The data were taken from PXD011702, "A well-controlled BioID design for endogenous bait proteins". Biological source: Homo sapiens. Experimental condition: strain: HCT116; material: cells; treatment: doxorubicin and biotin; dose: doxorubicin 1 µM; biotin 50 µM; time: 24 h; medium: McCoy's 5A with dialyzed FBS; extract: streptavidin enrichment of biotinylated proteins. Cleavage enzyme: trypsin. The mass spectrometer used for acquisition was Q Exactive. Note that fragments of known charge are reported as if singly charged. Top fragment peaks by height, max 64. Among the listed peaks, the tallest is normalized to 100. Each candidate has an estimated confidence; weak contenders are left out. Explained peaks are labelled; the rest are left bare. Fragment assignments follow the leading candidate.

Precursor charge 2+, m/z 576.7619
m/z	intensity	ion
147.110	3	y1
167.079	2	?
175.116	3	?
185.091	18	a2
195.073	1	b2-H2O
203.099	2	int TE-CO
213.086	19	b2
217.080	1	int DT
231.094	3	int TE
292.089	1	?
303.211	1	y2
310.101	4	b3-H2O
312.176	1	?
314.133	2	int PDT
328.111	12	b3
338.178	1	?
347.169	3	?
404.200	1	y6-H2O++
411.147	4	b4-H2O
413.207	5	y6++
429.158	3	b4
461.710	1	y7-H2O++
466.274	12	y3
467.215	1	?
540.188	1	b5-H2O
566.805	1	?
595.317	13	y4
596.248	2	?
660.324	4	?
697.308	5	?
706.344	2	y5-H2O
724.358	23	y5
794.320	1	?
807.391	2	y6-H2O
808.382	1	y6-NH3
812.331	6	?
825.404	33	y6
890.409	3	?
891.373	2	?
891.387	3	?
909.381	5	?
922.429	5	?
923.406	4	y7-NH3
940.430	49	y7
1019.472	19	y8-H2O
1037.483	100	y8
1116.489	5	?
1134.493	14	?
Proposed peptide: DPDTEEYRK
Probability correct: 99%
Mods: none
Chemical formula: C48H73N13O20
Calculated monoisotopic mass: 1151.5095 Da
Share of listed intensity explained: 83%
Cleavages seen: 8 of 8
Protein's organism: Homo sapiens
Precursor neutral mass: 1151.509 Da
Order taken from the database: none